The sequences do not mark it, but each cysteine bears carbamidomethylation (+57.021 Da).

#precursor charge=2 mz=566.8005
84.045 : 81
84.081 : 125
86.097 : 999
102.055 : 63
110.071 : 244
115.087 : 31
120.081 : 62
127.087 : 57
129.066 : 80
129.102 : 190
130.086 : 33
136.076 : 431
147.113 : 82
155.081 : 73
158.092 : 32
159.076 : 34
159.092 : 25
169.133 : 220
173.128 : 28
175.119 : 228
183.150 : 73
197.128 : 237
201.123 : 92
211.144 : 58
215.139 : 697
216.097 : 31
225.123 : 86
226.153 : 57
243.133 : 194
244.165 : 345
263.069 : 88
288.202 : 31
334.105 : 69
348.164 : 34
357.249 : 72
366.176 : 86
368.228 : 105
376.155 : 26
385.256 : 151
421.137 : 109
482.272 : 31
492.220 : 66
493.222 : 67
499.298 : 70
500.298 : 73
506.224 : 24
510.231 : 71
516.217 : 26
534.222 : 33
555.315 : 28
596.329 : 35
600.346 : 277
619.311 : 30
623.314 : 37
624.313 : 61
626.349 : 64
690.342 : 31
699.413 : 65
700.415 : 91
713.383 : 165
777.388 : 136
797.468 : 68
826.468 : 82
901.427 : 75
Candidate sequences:
  ELLSAM[Oxidation]DLPK (very strong)
Molecular formula: C49H85N11O17S
Calculated mass: 1131.5846 Da
Mass error: +1.7 ppm
Share of listed intensity explained: 49%
Bonds covered: 6 of 9
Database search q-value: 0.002
Observed mass: 1131.586 Da
Residues whose order the peaks leave open: E1-L2, L3-S4, M6-D7
Peak labels: 147.11: y1, 244.17: y2, 357.25: y3, 619.31: y5, 690.34: y6, 243.13: b2, 129.10: y1-H2O, 130.09: y1-NH3, 226.15: y2-H2O, 555.32: y5-CH4SO, 626.35: y6-CH4SO, 713.38: y7-CH4SO, 826.47: y8-CH4SO, 225.12: b2-H2O, 102.06: a1, 215.14: a2, 334.11: int. AM[Oxidation]D, 376.16: int. M[Oxidation]DL, 421.14: int. SAM[Oxidation]D, 84.05: immonium E-H2O, 84.08: immonium K-NH3, 86.10: immonium L/I
Apparently also in the isolation window: DLHSGIYGGPVTNPIR/3 at m/z 565.97, with 175.12: y1, 288.20: y2, 366.18: b3, 385.26: y3, 499.30: y4, 510.23: b5, 600.35: y5, 623.31: b6, 699.41: y6

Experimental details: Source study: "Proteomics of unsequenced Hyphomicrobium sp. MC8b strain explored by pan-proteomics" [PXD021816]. The sample material stems from Hyphomicrobium sp. MC8b. Sample details: strain: MC8b; material: cells; medium: mineral minimal medium; time: exponential phase; genome: PRJEB40967. Enzyme: trypsin. The mass spectrometer was Q Exactive HF.